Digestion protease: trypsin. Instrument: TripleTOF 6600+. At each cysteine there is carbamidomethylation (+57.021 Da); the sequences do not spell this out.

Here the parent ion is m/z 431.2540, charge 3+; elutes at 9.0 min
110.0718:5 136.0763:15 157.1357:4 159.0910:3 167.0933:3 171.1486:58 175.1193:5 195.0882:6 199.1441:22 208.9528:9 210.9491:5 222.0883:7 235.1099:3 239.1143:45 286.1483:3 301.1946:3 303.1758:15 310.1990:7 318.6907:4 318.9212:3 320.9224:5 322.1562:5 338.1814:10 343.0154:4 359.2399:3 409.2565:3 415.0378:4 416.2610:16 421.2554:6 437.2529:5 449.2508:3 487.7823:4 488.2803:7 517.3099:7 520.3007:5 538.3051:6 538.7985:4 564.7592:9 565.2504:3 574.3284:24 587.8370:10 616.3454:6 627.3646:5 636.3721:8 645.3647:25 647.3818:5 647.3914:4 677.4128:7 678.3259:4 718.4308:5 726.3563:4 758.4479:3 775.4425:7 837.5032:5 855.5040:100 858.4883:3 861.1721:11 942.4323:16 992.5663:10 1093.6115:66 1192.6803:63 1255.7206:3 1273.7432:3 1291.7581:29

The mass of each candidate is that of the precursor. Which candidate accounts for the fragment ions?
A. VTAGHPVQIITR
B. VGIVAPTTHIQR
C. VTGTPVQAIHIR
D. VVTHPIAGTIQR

VVTHPIAGTIQR, labeled D. b and y ions matched in the spectrum: 2 for A, 4 for B, 2 for C and 16 for D.

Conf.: very high
What each peak is: 110.07 -> imm. H, 171.15 -> a2, 175.12 -> y1, 199.14 -> b2, 239.11 -> internal-TH, 286.15 -> y2-17, 303.18 -> y2, 338.18 -> internal-VTH, 409.26 -> a4, 416.26 -> y3, 437.25 -> b4, 449.25 -> internal-THPI, 487.78 -> y9-18^2+, 488.28 -> y9-17^2+, 517.31 -> y4, 538.31 -> y10-18^2+, 538.80 -> y10-17^2+, 574.33 -> y5, 587.84 -> y11-18^2+, 627.36 -> y6-18, 645.36 -> y6, 647.39 -> b6, 718.43 -> b7, 758.45 -> y7, 775.44 -> b8, 837.50 -> y8-18, 855.50 -> y8, 858.49 -> b9-18, 992.57 -> y9, 1093.61 -> y10, 1192.68 -> y11